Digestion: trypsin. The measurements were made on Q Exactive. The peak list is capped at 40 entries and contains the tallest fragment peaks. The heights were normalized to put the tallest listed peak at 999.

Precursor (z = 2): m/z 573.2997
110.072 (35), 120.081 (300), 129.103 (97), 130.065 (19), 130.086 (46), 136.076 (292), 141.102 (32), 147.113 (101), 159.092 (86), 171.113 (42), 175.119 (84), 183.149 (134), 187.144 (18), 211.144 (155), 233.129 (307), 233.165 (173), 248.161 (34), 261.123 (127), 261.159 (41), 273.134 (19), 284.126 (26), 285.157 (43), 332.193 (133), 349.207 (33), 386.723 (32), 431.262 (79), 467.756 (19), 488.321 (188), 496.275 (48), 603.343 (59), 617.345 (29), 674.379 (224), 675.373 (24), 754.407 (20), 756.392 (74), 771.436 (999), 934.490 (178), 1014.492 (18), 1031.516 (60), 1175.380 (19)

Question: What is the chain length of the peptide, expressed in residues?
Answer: The peptide has 9 residues.

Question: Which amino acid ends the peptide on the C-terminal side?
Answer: Residue: lysine (K).

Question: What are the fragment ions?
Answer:
immonium F 120.08
immonium Y 136.08
a2+ 233.17
y1+ 147.11
y1-H2O+ 129.10
y6+ 756.39
y4+ 496.28
y1-NH3+ 130.09
b2+ 261.16
y2+ 248.16
y3+ 349.21
y8-H2O+ 1014.49

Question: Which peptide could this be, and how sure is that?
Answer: IFEPYFTTK 99%
Another precursor seems to contribute: LPYPADSIIR (2+), giving y1+ 175.12, b2+ 211.14, y4+ 488.32, y5+ 603.34, y6+ 674.38, y7+ 771.44